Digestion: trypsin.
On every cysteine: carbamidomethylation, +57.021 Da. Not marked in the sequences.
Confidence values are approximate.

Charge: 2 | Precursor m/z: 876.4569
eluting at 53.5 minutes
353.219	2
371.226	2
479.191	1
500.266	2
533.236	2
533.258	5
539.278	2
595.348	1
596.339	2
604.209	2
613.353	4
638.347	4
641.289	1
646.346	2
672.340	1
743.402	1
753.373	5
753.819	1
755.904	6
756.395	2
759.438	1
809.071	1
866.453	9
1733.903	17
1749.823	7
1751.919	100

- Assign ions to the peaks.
  638.347: y5; 753.373: y6 +D; 866.453: y7 +L; 371.226: b3 +ELK; 500.266: b4 +E; 613.353: b5 +I; 672.340: b11++; 353.219: b3-H2O; 595.348: b5-H2O; 1751.919: precursor

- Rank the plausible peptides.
  ELKEICLLDQTYVK, probability 0.99

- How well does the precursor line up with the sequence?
  Referenced to the computed m/z of 876.4660, the error is -10.4 ppm.

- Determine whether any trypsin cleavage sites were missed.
  1 missed: after K3.

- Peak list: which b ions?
  b3, b4, b5 and b11.